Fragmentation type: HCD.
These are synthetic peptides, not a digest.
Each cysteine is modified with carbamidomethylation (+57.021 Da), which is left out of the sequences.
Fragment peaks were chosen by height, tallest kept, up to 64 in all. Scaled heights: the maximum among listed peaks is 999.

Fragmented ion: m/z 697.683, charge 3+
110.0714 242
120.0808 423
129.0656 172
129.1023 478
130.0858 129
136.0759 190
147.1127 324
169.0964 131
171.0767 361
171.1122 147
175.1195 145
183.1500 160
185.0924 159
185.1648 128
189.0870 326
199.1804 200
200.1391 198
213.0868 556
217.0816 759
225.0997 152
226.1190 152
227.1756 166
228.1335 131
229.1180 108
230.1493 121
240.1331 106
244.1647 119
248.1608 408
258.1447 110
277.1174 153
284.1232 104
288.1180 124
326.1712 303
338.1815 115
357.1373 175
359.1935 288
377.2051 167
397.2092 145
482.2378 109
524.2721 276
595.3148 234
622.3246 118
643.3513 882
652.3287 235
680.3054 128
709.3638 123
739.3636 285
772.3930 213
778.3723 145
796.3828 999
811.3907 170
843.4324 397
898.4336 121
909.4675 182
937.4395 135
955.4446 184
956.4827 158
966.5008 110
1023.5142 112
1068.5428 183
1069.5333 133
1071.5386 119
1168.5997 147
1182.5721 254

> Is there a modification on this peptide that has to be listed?
No, none to report.

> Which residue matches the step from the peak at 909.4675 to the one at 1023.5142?
Spacing 114.0467 -> asparagine (N), residue mass 114.0429.

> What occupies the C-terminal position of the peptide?
Residue: lysine (K).

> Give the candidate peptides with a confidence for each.
1. TDASVSHLSGLNIGSGAFETK, 99%

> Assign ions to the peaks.
Imm-H = 110.0714, Imm-F = 120.0808, internal-GA = 129.0656, y1-H2O = 129.1023, y1-NH3 = 130.0858, y1 = 147.1127, internal-GL = 171.1122, a2 = 189.0870, internal-LN-CO = 200.1391, b2 = 217.0816, internal-SH = 225.0997, internal-LN = 228.1335, y2-H2O = 230.1493, internal-ASV-H2O = 240.1331, y2 = 248.1608, internal-ASV = 258.1447, internal-FE = 277.1174, b3 = 288.1180, internal-SHL = 338.1815, b4-H2O = 357.1373, y3-H2O = 359.1935, y3 = 377.2051, y4 = 524.2721, y5 = 595.3148, y6 = 652.3287, b7-H2O = 680.3054, y7 = 739.3636, y8-H2O = 778.3723, y8 = 796.3828, b8 = 811.3907, b9 = 898.4336, y9 = 909.4675, b10-H2O = 937.4395, b10 = 955.4446, y10 = 1023.5142, b11 = 1068.5428, b12 = 1182.5721

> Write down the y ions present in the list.
y1, y2, y3, y4, y5, y6, y7, y8, y9 and y10.

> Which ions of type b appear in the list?
b2, b3, b8, b9, b10, b11 and b12.